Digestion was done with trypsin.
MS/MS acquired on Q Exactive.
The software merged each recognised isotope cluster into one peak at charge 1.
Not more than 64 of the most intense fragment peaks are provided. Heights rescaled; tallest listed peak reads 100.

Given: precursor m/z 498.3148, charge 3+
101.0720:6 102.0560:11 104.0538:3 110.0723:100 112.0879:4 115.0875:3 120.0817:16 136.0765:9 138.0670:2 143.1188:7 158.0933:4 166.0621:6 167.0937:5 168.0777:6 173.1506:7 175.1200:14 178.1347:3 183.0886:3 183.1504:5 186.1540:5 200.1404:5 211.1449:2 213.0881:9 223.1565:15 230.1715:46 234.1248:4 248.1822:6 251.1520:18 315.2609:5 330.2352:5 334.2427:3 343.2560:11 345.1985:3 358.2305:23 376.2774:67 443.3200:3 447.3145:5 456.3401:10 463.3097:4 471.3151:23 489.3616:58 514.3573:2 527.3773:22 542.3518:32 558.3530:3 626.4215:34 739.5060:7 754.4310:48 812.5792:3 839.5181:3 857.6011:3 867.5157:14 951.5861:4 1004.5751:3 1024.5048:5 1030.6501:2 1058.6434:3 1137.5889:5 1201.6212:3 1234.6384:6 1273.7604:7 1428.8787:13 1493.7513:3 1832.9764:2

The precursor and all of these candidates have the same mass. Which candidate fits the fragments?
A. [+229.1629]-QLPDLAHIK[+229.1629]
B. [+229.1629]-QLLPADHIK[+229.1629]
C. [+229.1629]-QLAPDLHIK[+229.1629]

C, which is [+229.1629]-QLAPDLHIK[+229.1629].

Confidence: confident, 99%
Annotated peaks: 376.28 is y1, 489.36 is y2, 626.42 is y3, 739.51 is y4, 951.59 is y6, 358.23 is b1, 471.32 is b2, 542.35 is b3, 754.43 is b5, 867.52 is b6, 1004.58 is b7, 330.24 is a1, 443.32 is a2, 514.36 is a3, 839.52 is a6, 213.09 is internal-PD, 223.16 is internal-LH-CO, 251.15 is internal-LH, 101.07 is Imm-Q, 110.07 is Imm-H, 230.17 is cleaved tag